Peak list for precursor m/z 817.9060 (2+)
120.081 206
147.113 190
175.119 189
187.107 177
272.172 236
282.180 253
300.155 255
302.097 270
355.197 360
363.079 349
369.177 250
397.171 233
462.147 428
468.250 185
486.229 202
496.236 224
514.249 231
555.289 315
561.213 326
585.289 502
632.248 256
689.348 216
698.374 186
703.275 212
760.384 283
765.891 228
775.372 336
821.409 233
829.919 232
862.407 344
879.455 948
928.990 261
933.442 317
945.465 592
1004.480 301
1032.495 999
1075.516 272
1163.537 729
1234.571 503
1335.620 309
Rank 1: VSLTAMSGQANEGELK
Est. probability: 99%
Other possibilities: none found
Modified residues: none
Error: -0.4 ppm
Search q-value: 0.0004
Neutral mass: 1633.797 Da
Peak assignments:
- 147.113: y1
- 187.107: b2
- 282.180: b3-H2O
- 300.155: internal GEL
- 689.348: y6
- 760.384: y7
- 945.465: y9
- 1032.495: y10
- 1163.537: y11
- 1234.571: y12
- 1335.620: y13

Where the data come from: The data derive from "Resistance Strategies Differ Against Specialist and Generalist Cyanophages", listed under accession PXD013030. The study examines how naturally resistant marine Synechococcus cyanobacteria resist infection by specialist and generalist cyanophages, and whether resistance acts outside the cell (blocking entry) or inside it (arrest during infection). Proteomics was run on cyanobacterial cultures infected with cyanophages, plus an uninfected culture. Sample conditions: organism: Synechococcus; treatment: cyanophage infection. Digestion: trypsin. Spectra were acquired by HCD fragmentation; the instrument was Q Exactive.